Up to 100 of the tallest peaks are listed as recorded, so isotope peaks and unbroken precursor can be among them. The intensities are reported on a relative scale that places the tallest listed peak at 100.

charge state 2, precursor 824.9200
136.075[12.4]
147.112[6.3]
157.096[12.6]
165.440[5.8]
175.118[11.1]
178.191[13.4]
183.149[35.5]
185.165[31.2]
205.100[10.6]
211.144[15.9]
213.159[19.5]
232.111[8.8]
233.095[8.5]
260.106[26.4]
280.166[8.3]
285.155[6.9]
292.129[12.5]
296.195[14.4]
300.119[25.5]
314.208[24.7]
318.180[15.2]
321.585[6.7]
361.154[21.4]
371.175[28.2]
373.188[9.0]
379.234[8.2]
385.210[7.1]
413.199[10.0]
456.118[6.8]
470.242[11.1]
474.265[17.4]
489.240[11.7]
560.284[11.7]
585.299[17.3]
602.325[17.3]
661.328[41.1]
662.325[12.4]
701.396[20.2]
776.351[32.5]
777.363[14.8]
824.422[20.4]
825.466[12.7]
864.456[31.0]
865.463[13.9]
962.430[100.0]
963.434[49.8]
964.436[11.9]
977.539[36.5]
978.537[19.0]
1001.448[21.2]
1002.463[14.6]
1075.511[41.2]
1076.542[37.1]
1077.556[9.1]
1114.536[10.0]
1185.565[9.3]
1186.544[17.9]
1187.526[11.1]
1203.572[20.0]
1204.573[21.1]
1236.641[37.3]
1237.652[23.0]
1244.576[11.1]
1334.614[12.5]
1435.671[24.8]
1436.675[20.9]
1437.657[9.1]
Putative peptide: SDPIC(cam)VLYVQGVGNK, probability 0.99
Modified residues: carbamidomethylation on C5
Error: -2.2 ppm
Bond coverage: 9 of 14
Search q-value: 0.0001
Protein match: Copine-8 (CPNE8, Q86YQ8)
Protein positions: 44-58
Stretches of unproven order: S1-P3, C5-V6, G11-V12, G13-N14
Explained peaks: 136.08: imm. Y | 147.11: y1 | 285.16: internal-VQG | 300.12: b3 | 318.18: y3 | 371.18: internal-PIC(cam) | 373.19: internal-IC(cam)V | 385.21: a4 | 413.20: b4 | 470.24: internal-PIC(cam)V | 474.27: y5 | 585.30: y6-NH3 | 602.33: y6 | 701.40: y7 | 864.46: y8 | 865.46: y8 isotope | 977.54: y9 | 978.54: y9 isotope | 1236.64: y11 | 1237.65: y11 isotope
Probable second peptide in the scan: LVTMQIWDTAGQER [z=2] - 175.12: y1 | 213.16: b2 | 314.21: b3 | 489.24: y4 | 661.33: y6 | 776.35: y7 | 962.43: y8 | 1075.51: y9 | 1203.57: y10 | 1334.61: y11 | 1435.67: y12

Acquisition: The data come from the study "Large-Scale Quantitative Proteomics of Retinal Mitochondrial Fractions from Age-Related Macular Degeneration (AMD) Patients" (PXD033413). The sample was taken from Homo sapiens. Experimental condition: material: retinal pigment epithelium, organelle-enriched fraction; clinical group: no AMD (Minnesota Grading System stage 1). Proteolysis: trypsin. The data come from Orbitrap Fusion Lumos.